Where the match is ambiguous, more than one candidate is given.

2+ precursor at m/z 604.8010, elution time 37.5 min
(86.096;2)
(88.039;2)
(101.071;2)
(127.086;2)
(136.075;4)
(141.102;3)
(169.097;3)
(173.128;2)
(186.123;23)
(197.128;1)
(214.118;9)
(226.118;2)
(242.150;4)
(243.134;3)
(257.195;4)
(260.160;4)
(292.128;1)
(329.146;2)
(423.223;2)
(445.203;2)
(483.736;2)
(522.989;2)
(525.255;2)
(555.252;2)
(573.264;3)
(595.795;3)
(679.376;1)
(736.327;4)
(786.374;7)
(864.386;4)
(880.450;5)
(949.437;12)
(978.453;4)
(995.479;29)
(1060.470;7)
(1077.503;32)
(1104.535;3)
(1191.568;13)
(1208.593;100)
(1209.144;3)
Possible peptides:
1) NVDSNKQYQL: firm
PTMs: none
Elemental formula: C51H81N15O19
Theoretical neutral mass: 1207.5833 Da
Error: +3.4 ppm
Intensity explained: 82%
Organism: Homo sapiens
Neutral mass: 1207.587 Da
Stretches of unproven order: N1-V2, S4-N5, K6-Q7
Assigned peaks: {"L/I immonium": 86.096, "D immonium": 88.039, "Q immonium": 101.071, "Y immonium": 136.075, "a2": 186.123, "b2": 214.118, "y2-H2O": 242.150, "y2-NH3": 243.134, "y2": 260.160, "QY internal": 292.128, "b3": 329.146, "y3": 423.223, "DSNK internal": 445.203, "precursor-H2O^2+": 595.795, "y5": 679.376, "b7": 786.374, "y7": 880.450, "b8": 949.437, "y8-NH3": 978.453, "y8": 995.479, "b9-NH3": 1060.470, "b9": 1077.503, "precursor": 1208.593}

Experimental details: Sample species: Homo sapiens. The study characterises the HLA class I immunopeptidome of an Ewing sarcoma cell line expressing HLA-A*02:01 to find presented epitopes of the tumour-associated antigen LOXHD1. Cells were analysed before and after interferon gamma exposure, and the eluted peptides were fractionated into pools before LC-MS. The peptides were analyzed without enzymatic digestion. The experiment used Orbitrap Fusion as its mass spectrometer.